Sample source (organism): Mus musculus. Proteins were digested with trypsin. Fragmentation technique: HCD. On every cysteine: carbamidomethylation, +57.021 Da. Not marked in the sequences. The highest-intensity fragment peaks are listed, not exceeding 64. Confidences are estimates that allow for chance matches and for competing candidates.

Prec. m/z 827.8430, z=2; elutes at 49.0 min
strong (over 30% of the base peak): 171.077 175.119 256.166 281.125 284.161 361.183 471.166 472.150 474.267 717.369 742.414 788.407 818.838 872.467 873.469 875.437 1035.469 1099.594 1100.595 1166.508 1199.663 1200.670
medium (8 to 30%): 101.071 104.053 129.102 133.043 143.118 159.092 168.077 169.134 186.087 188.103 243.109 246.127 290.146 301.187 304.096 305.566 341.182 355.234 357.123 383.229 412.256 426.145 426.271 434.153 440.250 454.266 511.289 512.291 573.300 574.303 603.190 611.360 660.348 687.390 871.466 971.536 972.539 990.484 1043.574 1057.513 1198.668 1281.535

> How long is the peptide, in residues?
15 residues long.

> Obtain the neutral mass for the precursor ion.
1653.671 Da, where the mass equals 2 times (m/z − 1.00728).

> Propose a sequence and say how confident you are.
1. QGGMDMCSAGWLADR, probability 99%

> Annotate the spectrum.
101.071 [a(1)]; 104.053 [M immonium]; 133.043 [C(cam) immonium]; 159.092 [W immonium]; 168.077 [b(2)-H2O]; 175.119 [y(1)]; 186.087 [b(2)]; 243.109 [b(3)]; 290.146 [y(2)]; 304.096 [internal-GMD]; 357.123 [b(4)-NH3]; 361.183 [y(3)]; 471.166 [b(5)-H2O]; 472.150 [b(5)-NH3]; 474.267 [y(4)]; 603.190 [b(6)-NH3]; 660.348 [y(5)]; 717.369 [y(6)]; 788.407 [y(7)]; 818.838 [p-H2O 2+]; 875.437 [y(8)]; 1035.469 [y(9)]; 1166.508 [y(10)]; 1281.535 [y(11)]

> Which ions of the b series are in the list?
b2 and b3.

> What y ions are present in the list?
y1, y2, y3, y4, y5, y6, y7, y8, y9, y10 and y11.

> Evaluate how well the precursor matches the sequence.
Calculated m/z 827.8422 implies an error of +1.0 ppm.